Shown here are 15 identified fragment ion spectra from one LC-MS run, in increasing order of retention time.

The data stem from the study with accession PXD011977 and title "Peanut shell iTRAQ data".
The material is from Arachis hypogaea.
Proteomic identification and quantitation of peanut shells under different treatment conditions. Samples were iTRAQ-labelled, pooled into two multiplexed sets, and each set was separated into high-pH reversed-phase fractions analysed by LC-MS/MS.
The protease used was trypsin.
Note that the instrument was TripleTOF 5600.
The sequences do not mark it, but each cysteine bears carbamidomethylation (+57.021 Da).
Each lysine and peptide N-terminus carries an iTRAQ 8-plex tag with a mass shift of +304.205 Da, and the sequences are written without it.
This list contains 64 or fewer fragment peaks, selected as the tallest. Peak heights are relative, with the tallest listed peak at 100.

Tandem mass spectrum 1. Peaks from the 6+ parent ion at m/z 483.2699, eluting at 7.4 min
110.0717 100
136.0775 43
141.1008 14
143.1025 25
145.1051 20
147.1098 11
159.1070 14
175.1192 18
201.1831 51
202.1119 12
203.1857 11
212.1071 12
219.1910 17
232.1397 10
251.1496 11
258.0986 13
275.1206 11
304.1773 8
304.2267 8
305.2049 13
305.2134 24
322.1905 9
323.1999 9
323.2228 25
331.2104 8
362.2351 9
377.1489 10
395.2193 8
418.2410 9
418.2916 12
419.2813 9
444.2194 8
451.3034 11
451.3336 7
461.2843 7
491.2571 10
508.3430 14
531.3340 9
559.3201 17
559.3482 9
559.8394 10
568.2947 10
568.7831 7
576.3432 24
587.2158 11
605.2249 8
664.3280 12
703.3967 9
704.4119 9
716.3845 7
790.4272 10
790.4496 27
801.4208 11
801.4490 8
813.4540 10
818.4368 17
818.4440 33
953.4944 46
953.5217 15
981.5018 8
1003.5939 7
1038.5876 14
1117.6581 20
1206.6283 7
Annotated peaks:
175.1192	y1
1117.6581	y7
576.3432	b2
704.4119	b3
818.4440	b4
981.5018	b5
491.2571	b5++
568.2947	b7++
1206.6283	b8
1003.5939	y6-NH3
559.3201	b2-NH3
801.4208	b4-NH3
790.4496	a4
322.1905	int(AIH)
110.0717	imm H
136.0775	imm Y
305.2134	intact tag
Peptide call: RDQNYPGAIAIHHPNVAEKR - 0.90
Theoretical neutral mass: 2893.5885 Da
Explained intensity: 38%

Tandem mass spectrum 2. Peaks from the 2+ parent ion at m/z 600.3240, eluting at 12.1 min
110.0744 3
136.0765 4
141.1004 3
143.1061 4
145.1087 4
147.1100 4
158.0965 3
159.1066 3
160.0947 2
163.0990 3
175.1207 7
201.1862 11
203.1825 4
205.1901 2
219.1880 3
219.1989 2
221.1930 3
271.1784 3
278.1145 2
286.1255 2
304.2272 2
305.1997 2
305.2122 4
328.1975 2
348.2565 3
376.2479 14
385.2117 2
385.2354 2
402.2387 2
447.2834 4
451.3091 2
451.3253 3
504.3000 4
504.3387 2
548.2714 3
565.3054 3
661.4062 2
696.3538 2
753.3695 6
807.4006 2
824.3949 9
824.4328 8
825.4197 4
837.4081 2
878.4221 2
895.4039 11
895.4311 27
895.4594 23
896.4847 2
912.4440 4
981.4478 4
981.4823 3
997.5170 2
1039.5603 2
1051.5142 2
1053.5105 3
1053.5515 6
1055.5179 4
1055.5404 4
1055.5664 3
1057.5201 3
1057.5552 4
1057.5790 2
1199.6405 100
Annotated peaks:
175.1207	y1
402.2387	y4
565.3054	y5
696.3538	y6
753.3695	y7
824.3949	y8
376.2479	b1
447.2834	b2
504.3000	b3
912.4440	b7
271.1784	y2-NH3
328.1975	y3-NH3
385.2117	y4-NH3
548.2714	y5-NH3
837.4081	b6-H2O
348.2565	a1
1199.6405	p
136.0765	imm Y
305.2122	intact tag
Peptide call: AAGMYGGLR - 0.99
Theoretical neutral mass: 1198.6435 Da
Explained intensity: 48%

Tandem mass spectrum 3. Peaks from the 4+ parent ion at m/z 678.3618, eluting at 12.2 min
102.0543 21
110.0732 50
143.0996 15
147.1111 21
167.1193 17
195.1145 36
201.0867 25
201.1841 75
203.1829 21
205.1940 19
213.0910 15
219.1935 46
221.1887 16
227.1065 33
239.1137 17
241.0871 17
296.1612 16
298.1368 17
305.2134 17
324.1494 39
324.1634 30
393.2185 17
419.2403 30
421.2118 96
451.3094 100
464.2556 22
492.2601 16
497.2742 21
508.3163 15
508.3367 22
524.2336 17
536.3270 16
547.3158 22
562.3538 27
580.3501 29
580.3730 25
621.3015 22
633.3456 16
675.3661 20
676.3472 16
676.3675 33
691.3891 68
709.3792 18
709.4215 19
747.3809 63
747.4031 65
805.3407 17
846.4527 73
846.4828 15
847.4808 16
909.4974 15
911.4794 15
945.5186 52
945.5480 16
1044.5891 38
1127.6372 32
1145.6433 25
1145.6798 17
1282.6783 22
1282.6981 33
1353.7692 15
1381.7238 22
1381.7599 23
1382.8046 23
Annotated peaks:
451.3094	y1
580.3501	y2
909.4974	y5
547.3158	b2
676.3472	b3
747.4031	b4
846.4527	b5
945.5186	b6
1044.5891	b7
1145.6433	b8
1282.6981	b9
1381.7599	b10
691.3891	b10++
562.3538	y2-H2O
1127.6372	b8-H2O
633.3456	b9-NH3++
1353.7692	a10
298.1368	int(PEA)
324.1494	int(PPE)
524.2336	int(PPEAE)
102.0543	imm E
110.0732	imm H
Peptide call: NQEAVVVTHVPPPEAEEEK - 0.99
Theoretical neutral mass: 2709.4435 Da
Explained intensity: 43%

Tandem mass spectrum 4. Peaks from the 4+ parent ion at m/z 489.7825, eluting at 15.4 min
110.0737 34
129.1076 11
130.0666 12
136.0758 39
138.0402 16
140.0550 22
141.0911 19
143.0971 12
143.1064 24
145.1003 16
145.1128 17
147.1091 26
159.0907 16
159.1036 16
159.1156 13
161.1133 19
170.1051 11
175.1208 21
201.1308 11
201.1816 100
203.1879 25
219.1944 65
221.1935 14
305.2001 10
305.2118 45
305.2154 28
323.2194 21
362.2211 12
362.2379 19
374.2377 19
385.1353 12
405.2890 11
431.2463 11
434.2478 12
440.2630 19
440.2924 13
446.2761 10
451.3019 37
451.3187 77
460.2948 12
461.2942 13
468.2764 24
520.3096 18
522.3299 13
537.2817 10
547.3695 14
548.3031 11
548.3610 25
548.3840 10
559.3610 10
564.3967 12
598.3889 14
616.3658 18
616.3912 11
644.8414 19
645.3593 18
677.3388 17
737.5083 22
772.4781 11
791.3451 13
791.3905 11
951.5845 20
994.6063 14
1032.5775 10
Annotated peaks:
175.1208	y1
460.2948	y4
559.3610	y5
616.3658	y6
737.5083	b1
305.2154	intact tag
Peptide call: KVDM(+15.99)LEGVSVVR - 0.90
Theoretical neutral mass: 1955.1335 Da
Explained intensity: 9%

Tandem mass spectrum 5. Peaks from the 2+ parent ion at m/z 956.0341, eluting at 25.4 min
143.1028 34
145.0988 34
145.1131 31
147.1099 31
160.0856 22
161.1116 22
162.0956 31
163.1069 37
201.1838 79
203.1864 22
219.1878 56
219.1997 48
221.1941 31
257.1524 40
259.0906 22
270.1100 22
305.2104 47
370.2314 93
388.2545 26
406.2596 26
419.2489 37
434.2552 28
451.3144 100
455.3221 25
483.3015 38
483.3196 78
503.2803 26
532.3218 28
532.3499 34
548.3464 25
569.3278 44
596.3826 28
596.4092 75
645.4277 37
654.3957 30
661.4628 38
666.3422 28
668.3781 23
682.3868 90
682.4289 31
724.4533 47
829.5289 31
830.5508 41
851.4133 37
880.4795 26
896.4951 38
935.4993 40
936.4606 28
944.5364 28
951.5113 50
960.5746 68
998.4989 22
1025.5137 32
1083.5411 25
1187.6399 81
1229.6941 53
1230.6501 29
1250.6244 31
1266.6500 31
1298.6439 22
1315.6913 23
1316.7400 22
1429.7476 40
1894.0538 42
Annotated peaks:
451.3144	y1
661.4628	y3
829.5289	y5
960.5746	y6
1229.6941	y9
406.2596	b1
569.3278	b2
951.5113	b6
1250.6244	b9
305.2104	intact tag
Peptide call: TYLPGDMPAPLK - 0.99
Theoretical neutral mass: 1910.0797 Da
Explained intensity: 20%

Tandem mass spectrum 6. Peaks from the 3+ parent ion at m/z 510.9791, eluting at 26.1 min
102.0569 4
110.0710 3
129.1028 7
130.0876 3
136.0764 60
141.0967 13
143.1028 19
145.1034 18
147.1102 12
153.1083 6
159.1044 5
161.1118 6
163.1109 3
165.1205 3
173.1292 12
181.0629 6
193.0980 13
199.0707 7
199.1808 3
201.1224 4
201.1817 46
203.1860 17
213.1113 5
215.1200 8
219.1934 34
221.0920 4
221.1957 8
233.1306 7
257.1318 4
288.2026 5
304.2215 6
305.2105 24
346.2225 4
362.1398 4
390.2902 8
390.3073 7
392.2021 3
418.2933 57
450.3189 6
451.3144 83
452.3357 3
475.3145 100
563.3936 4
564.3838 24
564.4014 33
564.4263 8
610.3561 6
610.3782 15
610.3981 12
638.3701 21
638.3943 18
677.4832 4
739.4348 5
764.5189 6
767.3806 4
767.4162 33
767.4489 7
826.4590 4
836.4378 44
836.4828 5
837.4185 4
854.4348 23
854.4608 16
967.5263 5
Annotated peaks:
451.3144	y1
564.4014	y2
677.4832	y3
764.5189	y4
418.2933	b1
475.3145	b2
638.3701	b3
767.4162	b4
854.4608	b5
967.5263	b6
836.4378	b5-H2O
390.3073	a1
610.3782	a3
826.4590	a5
201.1224	int(SL)
221.0920	int(GY)
136.0764	imm Y
305.2105	intact tag
Peptide call: LGYESLLK - 0.99
Theoretical neutral mass: 1529.9279 Da
Explained intensity: 55%

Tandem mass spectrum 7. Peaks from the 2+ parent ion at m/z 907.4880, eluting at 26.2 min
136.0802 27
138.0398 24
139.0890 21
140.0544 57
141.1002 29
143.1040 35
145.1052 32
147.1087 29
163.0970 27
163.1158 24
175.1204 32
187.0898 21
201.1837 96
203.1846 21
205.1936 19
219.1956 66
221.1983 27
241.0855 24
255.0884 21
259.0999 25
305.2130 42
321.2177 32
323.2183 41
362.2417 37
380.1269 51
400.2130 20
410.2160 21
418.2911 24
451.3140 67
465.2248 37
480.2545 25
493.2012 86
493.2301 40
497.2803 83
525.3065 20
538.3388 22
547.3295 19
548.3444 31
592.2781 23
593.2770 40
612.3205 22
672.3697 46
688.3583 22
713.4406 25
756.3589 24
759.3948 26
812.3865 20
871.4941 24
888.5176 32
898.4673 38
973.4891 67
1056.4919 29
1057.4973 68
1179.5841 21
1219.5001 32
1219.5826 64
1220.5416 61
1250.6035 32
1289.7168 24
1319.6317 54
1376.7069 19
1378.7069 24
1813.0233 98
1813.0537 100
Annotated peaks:
451.3140	y1
1289.7168	y8
525.3065	b2
672.3697	b3
759.3948	b4
973.4891	b6
1250.6035	b8
305.2130	intact tag
Peptide call: GYFSVDYNLK - 0.90
Theoretical neutral mass: 1812.9872 Da
Explained intensity: 14%

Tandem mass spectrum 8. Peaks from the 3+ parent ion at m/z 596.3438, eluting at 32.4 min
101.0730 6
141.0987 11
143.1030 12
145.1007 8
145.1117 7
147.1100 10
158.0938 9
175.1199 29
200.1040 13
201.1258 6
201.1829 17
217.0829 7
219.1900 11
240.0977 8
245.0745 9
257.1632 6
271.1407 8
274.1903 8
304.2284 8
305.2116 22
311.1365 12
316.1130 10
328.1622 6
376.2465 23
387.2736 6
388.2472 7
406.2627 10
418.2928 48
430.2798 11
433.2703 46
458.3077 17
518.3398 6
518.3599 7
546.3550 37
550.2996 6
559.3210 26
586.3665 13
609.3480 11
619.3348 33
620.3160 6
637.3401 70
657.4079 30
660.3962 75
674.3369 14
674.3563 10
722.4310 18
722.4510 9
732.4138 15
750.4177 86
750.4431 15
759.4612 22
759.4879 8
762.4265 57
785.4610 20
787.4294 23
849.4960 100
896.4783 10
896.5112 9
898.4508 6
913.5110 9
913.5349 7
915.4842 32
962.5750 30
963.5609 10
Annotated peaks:
175.1199	y1
430.2798	y4
559.3210	y5
674.3563	y6
787.4294	y7
915.4842	y8
376.2465	b1
433.2703	b2
546.3550	b3
660.3962	b4
759.4612	b5
158.0938	y1-NH3
898.4508	y8-NH3
518.3599	a3
316.1130	int(DEA)
305.2116	intact tag
Peptide call: AGINVIQIDEAALR - 0.99
Theoretical neutral mass: 1786.0256 Da
Explained intensity: 31%

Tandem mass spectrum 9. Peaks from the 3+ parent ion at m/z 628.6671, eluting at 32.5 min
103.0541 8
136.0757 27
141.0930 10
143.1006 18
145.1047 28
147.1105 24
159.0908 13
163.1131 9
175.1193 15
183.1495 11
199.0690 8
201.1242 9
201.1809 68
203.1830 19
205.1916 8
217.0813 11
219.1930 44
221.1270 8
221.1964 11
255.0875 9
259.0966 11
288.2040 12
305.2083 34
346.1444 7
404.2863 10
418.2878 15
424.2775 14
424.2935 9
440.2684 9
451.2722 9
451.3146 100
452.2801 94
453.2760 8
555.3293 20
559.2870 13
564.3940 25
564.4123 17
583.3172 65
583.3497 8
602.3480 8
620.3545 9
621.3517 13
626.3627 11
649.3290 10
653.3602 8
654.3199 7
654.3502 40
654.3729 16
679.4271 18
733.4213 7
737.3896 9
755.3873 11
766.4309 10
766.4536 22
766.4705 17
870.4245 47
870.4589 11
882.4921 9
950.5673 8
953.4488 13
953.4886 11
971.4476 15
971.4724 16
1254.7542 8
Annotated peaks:
451.3146	y1
564.3940	y2
679.4271	y3
766.4536	y4
452.2801	b1
583.3172	b2
654.3502	b3
870.4245	b5
971.4724	b6
737.3896	b4-H2O
424.2775	a1
626.3627	a3
199.0690	int(TD-H2O)
217.0813	int(TD)
305.2083	intact tag
Peptide call: FMATDTFSDLK - 0.99
Theoretical neutral mass: 1882.9960 Da
Explained intensity: 43%

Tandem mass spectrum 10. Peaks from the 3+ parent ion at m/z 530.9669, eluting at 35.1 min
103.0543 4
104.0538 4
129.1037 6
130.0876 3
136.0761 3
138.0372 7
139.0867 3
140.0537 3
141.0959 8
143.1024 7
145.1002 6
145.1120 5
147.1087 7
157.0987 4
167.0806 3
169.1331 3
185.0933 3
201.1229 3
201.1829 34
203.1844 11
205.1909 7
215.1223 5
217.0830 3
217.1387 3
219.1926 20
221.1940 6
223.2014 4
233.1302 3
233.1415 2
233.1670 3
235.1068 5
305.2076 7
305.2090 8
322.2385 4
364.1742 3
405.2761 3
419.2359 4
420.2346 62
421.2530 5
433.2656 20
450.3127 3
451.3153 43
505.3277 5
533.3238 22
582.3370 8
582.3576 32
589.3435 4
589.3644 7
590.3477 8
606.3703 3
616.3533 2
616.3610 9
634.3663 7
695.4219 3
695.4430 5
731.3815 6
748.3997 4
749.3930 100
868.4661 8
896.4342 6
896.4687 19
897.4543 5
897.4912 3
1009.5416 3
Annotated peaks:
451.3153	y1
582.3576	y2
695.4430	y3
420.2346	b1
533.3238	b2
634.3663	b3
749.3930	b4
896.4687	b5
1009.5416	b6
616.3610	b3-H2O
731.3815	b4-H2O
505.3277	a2
606.3703	a3
868.4661	a5
104.0538	imm M
305.2090	intact tag
Peptide call: DLTDFLMK - 0.99
Theoretical neutral mass: 1589.8948 Da
Explained intensity: 54%

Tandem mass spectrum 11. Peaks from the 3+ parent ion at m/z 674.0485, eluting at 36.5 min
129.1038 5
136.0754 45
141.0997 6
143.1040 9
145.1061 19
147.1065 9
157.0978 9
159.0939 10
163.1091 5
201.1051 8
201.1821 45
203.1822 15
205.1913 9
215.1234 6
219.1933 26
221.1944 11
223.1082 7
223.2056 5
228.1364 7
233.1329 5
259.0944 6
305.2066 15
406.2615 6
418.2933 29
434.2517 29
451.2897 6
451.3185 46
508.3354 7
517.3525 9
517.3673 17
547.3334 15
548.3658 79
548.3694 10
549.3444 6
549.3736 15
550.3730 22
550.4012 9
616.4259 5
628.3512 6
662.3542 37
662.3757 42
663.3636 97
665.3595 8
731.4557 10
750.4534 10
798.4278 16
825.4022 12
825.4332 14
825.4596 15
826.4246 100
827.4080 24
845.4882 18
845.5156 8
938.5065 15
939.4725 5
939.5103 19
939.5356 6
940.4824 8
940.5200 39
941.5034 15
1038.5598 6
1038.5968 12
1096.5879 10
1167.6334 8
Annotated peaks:
451.3185	y1
418.2933	b1
517.3673	b2
616.4259	b3
731.4557	b4
845.5156	b5
136.0754	imm Y
Peptide call: LVVDNISYDFVK - 0.90
Theoretical neutral mass: 2019.1502 Da
Explained intensity: 14%

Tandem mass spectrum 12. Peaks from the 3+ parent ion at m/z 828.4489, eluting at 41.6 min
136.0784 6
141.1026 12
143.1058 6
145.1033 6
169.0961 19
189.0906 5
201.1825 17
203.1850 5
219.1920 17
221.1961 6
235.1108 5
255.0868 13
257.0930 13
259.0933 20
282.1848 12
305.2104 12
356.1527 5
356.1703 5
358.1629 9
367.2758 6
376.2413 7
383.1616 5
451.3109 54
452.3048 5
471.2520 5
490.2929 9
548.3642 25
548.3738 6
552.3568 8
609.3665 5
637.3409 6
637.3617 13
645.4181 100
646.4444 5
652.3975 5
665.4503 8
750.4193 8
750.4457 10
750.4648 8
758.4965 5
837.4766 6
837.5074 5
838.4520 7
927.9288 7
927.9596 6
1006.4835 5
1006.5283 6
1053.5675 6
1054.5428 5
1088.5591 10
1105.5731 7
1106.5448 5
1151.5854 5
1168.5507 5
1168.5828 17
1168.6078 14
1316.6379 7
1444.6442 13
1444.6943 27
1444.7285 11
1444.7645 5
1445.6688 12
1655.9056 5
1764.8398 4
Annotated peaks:
451.3109	y1
548.3738	y2
645.4181	y3
758.4965	y4
490.2929	b2
637.3617	b3
750.4457	b4
837.4766	b5
1053.5675	b7
1168.5828	b8
1444.6943	b10
609.3665	a3
305.2104	intact tag
Peptide call: ANFLSSEDFEPALIPPK - 0.99
Theoretical neutral mass: 2482.3569 Da
Explained intensity: 39%

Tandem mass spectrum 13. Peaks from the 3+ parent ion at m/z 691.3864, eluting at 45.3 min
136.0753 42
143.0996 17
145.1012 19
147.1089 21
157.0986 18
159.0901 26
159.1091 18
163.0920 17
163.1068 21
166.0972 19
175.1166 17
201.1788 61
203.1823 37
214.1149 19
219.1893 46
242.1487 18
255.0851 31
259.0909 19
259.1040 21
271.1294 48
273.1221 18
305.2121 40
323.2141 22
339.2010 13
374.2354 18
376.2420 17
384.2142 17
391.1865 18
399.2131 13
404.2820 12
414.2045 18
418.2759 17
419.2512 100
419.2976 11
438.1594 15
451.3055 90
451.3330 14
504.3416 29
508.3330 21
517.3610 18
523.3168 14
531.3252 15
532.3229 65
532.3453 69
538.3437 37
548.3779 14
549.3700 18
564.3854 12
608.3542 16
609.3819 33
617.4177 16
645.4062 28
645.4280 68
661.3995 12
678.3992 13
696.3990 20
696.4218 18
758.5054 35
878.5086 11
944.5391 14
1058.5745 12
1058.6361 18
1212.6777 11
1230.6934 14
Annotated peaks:
175.1166	y1
645.4062	y5
323.2141	y5++
532.3453	b2
645.4280	b3
1212.6777	b8
504.3416	a2
617.4177	a3
305.2121	intact tag
Peptide call: LNLDIPQNNTFLLPR - 0.85
Theoretical neutral mass: 2071.1733 Da
Explained intensity: 18%
Another precursor seems to contribute: NLILQGDATFSASK, charge 3, m/z 691.72; its peaks: y4 696.4218, b4 758.5054, y6 944.5391, b9 1230.6934

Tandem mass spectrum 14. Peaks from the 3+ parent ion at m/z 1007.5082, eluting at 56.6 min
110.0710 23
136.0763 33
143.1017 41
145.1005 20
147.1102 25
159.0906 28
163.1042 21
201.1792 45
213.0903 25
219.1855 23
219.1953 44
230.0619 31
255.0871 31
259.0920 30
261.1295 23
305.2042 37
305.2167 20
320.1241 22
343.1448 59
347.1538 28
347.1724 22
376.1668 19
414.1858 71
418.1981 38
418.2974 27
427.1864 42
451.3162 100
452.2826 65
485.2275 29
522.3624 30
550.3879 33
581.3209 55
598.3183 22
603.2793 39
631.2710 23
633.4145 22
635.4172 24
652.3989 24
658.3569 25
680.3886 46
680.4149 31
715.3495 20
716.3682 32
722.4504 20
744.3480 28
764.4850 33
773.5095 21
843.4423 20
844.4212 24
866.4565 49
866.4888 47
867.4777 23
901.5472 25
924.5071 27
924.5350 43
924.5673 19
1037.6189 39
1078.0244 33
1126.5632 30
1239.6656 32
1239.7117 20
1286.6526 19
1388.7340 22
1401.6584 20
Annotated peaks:
451.3162	y1
522.3624	y2
764.4850	y4
901.5472	y5
1388.7340	y10
452.2826	b1
581.3209	b2
680.3886	b3
866.4565	b4
1239.6656	b7
652.3989	a3
110.0710	imm H
136.0763	imm Y
159.0906	imm W
Peptide call: FEVWPYLETYTEDAAHELAK - 0.99
Theoretical neutral mass: 3019.5429 Da
Explained intensity: 28%

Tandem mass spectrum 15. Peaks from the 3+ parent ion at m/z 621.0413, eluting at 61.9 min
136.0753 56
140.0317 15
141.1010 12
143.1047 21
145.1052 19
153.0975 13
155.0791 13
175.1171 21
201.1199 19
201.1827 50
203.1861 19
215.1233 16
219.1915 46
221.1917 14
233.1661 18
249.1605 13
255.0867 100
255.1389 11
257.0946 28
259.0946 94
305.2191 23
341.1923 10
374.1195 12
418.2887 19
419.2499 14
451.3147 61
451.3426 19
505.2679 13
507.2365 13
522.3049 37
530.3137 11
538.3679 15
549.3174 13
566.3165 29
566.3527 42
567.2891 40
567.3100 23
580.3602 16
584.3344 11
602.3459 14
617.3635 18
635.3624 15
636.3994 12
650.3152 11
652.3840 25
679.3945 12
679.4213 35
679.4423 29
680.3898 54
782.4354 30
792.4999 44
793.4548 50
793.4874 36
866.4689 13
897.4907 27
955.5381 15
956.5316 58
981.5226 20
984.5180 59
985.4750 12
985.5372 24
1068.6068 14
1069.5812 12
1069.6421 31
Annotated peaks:
451.3147	y1
566.3527	y2
679.4213	y3
792.4999	y4
567.3100	b2
680.3898	b3
793.4874	b4
956.5316	b5
1069.6421	b6
549.3174	y2-NH3
505.2679	int(DLIY)
136.0753	imm Y
Peptide call: FDLIYLILDK - 0.99
Theoretical neutral mass: 1860.1222 Da
Explained intensity: 28%